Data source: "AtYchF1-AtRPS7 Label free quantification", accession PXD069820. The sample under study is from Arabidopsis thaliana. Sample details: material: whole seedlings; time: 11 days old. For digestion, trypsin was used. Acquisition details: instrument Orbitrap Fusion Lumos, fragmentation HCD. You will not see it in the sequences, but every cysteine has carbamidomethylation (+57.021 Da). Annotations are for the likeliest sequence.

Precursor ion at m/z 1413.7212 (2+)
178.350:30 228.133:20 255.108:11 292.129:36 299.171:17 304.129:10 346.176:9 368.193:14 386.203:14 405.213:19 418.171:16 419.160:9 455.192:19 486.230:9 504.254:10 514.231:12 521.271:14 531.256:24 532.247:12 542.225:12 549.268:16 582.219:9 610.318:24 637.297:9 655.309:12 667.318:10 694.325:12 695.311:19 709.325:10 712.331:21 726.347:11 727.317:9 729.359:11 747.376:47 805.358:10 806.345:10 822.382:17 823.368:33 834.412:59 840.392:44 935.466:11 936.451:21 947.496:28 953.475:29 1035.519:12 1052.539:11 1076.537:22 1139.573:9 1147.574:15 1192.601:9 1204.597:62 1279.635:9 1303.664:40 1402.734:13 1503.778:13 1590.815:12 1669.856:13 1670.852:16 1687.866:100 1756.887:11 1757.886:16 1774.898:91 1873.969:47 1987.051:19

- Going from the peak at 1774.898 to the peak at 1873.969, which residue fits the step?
  The residue matching the gap of 99.071 is valine (V), residue mass 99.068.

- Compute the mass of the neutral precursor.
  M = (m/z − 1.00728) × 2 = 2825.428 Da.

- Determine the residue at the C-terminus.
  That is lysine (K).

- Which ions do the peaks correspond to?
  610.32 is y5, 747.38 is y6, 834.41 is y7, 947.50 is y8, 1076.54 is y9, 1147.57 is y10, 1204.60 is y11, 1303.66 is y12, 1402.73 is y13, 1503.78 is y14, 1590.82 is y15, 1687.87 is y16, 1774.90 is y17, 1873.97 is y18, 1987.05 is y19, 228.13 is b2, 299.17 is b3, 386.20 is b4, 549.27 is b5, 712.33 is b6, 840.39 is b7, 953.48 is b8, 1052.54 is b9, 1139.57 is b10, 1669.86 is y16-H2O, 1670.85 is y16-NH3, 1756.89 is y17-H2O, 1757.89 is y17-NH3, 368.19 is b4-H2O, 531.26 is b5-H2O, 694.33 is b6-H2O, 822.38 is b7-H2O, 823.37 is b7-NH3, 935.47 is b8-H2O, 936.45 is b8-NH3, 1035.52 is b9-NH3, 521.27 is a5, 292.13 is internal YQ, 405.21 is internal YQI, 455.19 is internal YYQ, 542.23 is internal SYYQ

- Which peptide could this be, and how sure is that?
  {"LNASYYQIVSPSTVVGAEISHNFTTK": "99%"}

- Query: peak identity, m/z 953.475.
  Identity of m/z 953.475: b8 - the first 8 residues (LNASYYQI), charge 1+.